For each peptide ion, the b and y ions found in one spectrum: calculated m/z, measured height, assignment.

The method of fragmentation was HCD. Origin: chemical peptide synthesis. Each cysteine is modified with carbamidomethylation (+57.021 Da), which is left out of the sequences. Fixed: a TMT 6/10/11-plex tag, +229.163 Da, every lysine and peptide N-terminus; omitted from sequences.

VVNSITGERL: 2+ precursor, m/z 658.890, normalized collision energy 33
'329.239': 100 "b1"; '988.542': 62 "y9";
'629.382': 46 "b4"; '742.466': 46 "b5";
'288.203': 38 "y2"; '428.307': 38 "b2";
'889.474': 31 "y8"; '1029.578': 31 "b8";
'542.350': 23 "b3"; '843.514': 23 "b6";
'575.315': 15 "y5"; '775.431': 15 "y7";
'474.267': 8 "y4"; '688.399': 8 "y6";
'900.535': 8 "b7"

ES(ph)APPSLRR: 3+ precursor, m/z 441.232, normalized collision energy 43
'175.119': 100 "y1"; '359.213': 35 "b1";
'363.224': 32 "y6^2"; '628.389': 26 "y5";
'314.698': 25 "y5^2"; '331.220': 22 "y2";
'531.336': 11 "y4"; '725.442': 8 "y6";
'526.211': 5 "b2"; '222.656': 3 "y3^2";
'398.743': 3 "y7^2"; '444.304': 3 "y3";
'266.172': 2 "y4^2"; '166.114': 1 "y2^2"

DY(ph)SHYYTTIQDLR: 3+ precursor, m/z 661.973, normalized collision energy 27
'288.203': 100 "y2"; '406.663': 71 "b4^2";
'488.194': 55 "b5^2"; '848.858': 53 "b11^2";
'569.726': 32 "b6^2"; '846.468': 28 "y7";
'1009.531': 23 "y8"; '745.420': 13 "y6";
'812.318': 12 "b4"; '620.250': 11 "b7^2";
'531.289': 10 "y4"; '644.373': 9 "y5";
'1172.595': 8 "y9"; '175.119': 6 "y1";
'670.773': 5 "b8^2"; '403.230': 4 "y3";
'791.345': 4 "b10^2"; '675.259': 3 "b3";
'727.316': 3 "b9^2"; '345.197': 2 "b1";
'586.801': 2 "y9^2"; '975.381': 2 "b5";
'905.400': 1 "b12^2"; '1138.444': 1 "b6"

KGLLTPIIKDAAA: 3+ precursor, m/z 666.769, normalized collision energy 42
'379.270': 100 "b3^2"; '435.812': 62 "b4^2";
'486.336': 52 "b5^2"; '322.728': 34 "b2^2";
'704.414': 22 "y5"; '757.534': 20 "b3";
'817.498': 19 "y6"; '1027.635': 16 "y8";
'591.405': 15 "b7^2"; '870.618': 15 "b4";
'971.665': 12 "b5"; '644.450': 11 "b2";
'587.428': 8 "b1"; '294.218': 6 "b1^2";
'534.863': 5 "b6^2"; '930.582': 5 "y7";
'647.947': 3 "b8^2"; '1128.683': 3 "y9";
'1181.802': 3 "b7"; '161.092': 2 "y2";
'1294.886': 1 "b8"

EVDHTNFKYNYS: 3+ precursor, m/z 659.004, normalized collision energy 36
'573.308': 100 "b3"; '355.687': 35 "b4^2";
'406.211': 19 "b5^2"; '463.232': 17 "b6^2";
'710.367': 15 "b4"; '536.767': 9 "b7^2";
'359.213': 8 "b1"; '458.281': 8 "b2";
'903.477': 7 "y5"; '1164.589': 7 "y7";
'715.396': 6 "b8^2"; '1050.546': 6 "y6";
'269.113': 3 "y2"; '853.949': 3 "b10^2";
'1265.636': 3 "y8"; '811.415': 2 "b5";
'925.458': 2 "b6"; '1072.526': 2 "b7";
'796.927': 1 "b9^2"

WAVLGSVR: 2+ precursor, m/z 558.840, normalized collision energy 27
'175.119': 100 "y1"; '701.430': 56 "y7";
'416.250': 49 "b1"; '843.493': 39 "b6";
'586.355': 36 "b3"; '942.561': 34 "b7";
'699.439': 27 "b4"; '630.393': 18 "y6";
'487.287': 17 "b2"; '756.461': 16 "b5";
'418.241': 14 "y4"

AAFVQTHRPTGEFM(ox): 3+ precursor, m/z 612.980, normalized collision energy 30
'762.910': 100 "b12^2"; '836.444': 45 "b13^2";
'166.053': 40 "y1"; '313.122': 27 "y2";
'519.313': 25 "b3"; '570.827': 24 "b8^2";
'618.381': 19 "b4"; '746.440': 11 "b5";
'698.388': 8 "b11^2"; '853.387': 8 "y7";
'847.488': 7 "b6"; '990.446': 6 "y8";
'1091.494': 6 "y9"; '372.244': 5 "b2";
'669.878': 5 "b10^2"; '697.286': 5 "y6";
'495.727': 4 "y8^2"; '301.207': 3 "b1"

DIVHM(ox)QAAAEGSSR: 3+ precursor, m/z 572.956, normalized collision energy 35
'557.350': 100 "b3"; '347.708': 97 "b4^2";
'677.321': 52 "y7"; '748.358': 48 "y8";
'421.226': 40 "b5^2"; '606.284': 35 "y6";
'485.255': 33 "b6^2"; '458.281': 32 "b2";
'406.204': 28 "y4"; '876.417': 27 "y9";
'520.773': 23 "b7^2"; '694.409': 23 "b4";
'535.247': 16 "y5"; '345.197': 15 "b1";
'175.119': 11 "y1"; '556.292': 9 "b8^2";
'580.759': 6 "y11^2"; '512.230': 4 "y10^2";
'1023.452': 4 "y10"; '591.811': 3 "b9^2";
'262.151': 2 "y2"; '841.444': 2 "b5";
'349.183': 1 "y3"; '656.332': 1 "b10^2"

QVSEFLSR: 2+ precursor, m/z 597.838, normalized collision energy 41
'673.372': 100 "b4"; '175.119': 72 "y1";
'358.229': 61 "b1"; '820.440': 46 "b5";
'522.303': 35 "y4"; '457.297': 30 "b2";
'544.329': 26 "b3"; '837.446': 21 "y7";
'738.378': 18 "y6"; '262.151': 12 "y2";
'375.235': 7 "y3"; '933.524': 6 "b6";
'651.346': 5 "y5"

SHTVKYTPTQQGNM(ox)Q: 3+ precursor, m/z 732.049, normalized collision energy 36
'638.377': 100 "b7^2"; '587.853': 40 "b6^2";
'801.456': 40 "b10^2"; '506.321': 36 "b5^2";
'737.427': 30 "b9^2"; '294.112': 25 "y2";
'147.076': 21 "y1"; '951.018': 18 "b13^2";
'865.486': 17 "b11^2"; '893.996': 16 "b12^2";
'317.202': 9 "b1"; '454.261': 7 "b2";
'555.309': 7 "b3"; '654.377': 6 "b4";
'1275.746': 6 "b7"; '1174.698': 4 "b6";
'465.176': 3 "y4"; '278.158': 2 "b3^2";
'408.155': 2 "y3"

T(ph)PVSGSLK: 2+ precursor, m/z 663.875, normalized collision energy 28
'411.184': 100 "b1"; '916.567': 60 "y7";
'376.276': 9 "y1"; '720.445': 9 "y5";
'633.413': 7 "y4"; '607.305': 5 "b3";
'489.360': 3 "y2"; '576.392': 3 "y3";
'458.787': 1 "y7^2"; '819.514': 1 "y6"